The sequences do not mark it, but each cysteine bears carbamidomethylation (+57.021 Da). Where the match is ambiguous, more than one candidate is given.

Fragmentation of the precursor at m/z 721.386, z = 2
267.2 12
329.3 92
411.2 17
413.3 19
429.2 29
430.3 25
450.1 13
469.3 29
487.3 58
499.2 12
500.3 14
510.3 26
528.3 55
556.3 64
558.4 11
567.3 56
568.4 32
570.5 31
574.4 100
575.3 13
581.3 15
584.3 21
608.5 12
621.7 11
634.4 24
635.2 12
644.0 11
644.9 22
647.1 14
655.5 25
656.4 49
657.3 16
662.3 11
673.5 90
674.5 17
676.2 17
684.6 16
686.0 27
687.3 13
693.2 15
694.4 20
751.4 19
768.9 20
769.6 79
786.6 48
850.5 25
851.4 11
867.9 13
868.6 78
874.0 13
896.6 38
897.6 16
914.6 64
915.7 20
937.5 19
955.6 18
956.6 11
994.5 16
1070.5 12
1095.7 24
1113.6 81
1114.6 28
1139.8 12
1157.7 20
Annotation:
329.3 → y3
430.3 → y4
487.3 → y5
574.4 → y6
673.5 → y7
786.6 → y8
914.6 → y9
1157.7 → y12
644.0 → y13++
429.2 → b4
528.3 → b5
656.4 → b6
769.6 → b7
868.6 → b8
955.6 → b9
1113.6 → b11
413.3 → y4-NH3
655.5 → y7-H2O
267.2 → b2-H2O
411.2 → b4-H2O
510.3 → b5-H2O
751.4 → b7-H2O
850.5 → b8-H2O
994.5 → b10-H2O
1095.7 → b11-H2O
500.3 → a5
575.3 → y6 iso1
657.3 → b6 iso1
674.5 → y7 iso1
851.4 → b8-H2O iso1
915.7 → y9 iso1
956.6 → b9 iso1
1114.6 → b11 iso1
Best hit: [Acetyl]-LESGVQIVSGTPGR
Match confidence: 90%
Modifications: acetylation on the N-terminus
Elemental formula: C61H104N18O22
Calculated mass: 1440.7573 Da
Bonds covered: 10 of 13
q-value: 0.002
Protein match: Probable eukaryotic initiation factor 4A (TCDM_08391, V5ASE8)
Taxon: Trypanosoma cruzi
Neutral mass: 1440.757 Da

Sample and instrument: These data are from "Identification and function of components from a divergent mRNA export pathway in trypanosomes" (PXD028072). Species of origin: Trypanosoma cruzi Dm28c. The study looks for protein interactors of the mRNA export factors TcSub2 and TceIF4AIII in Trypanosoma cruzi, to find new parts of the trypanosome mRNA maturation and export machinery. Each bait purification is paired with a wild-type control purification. Affinity-purified proteins were run into 4–12% NuPAGE gel, silver-stained, excised and digested in-gel with trypsin; peptides were analysed by nano LC-MS/MS on C18 with an Orbitrap (data-dependent CID). Sample details: strain: Dm28c; treatment: pull-down bait TceIF4AIII. Protease used: trypsin. Which instrument? LTQ Orbitrap XL ETD. MS2 resolution: low (0.5 m/z tolerance).